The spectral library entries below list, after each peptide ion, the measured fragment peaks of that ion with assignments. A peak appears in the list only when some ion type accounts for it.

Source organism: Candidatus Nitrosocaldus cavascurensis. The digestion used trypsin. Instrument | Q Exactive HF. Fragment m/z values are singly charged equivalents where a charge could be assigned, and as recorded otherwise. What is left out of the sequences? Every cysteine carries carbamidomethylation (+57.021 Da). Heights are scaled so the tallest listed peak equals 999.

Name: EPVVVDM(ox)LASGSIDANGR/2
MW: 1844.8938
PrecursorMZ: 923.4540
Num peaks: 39
171.149 132 VV-28 internal
175.119 54 y1
197.128 96 PV internal
199.107 79 a2
199.144 67 VV internal
209.092 48 b2-18
227.103 76 b2
232.140 104 y2
263.070 80 DM(ox) internal
296.196 102 PVV internal
308.160 128 b3-18
314.172 56 VVD internal
326.171 167 b3
346.182 66 y3
362.138 127 VDM(ox) internal
407.228 532 b4-18
417.220 337 y4
425.239 237 b4
506.297 285 b5-18
524.308 71 b5
532.246 242 y5
621.324 210 b6-18
645.329 65 y6
732.362 78 y7
768.355 80 b7-18
789.383 417 y8
876.417 918 y9
881.446 46 b8-18
930.426 49 y10-17
947.454 999 y10
1060.537 437 y11
1143.572 200 y12-64
1207.574 224 y12
1258.600 663 y13-64
1322.599 584 y13
1404.644 51 y14-17
1421.670 215 y14
1456.730 106 y15-64
1520.733 187 y15
Confidence: 0.99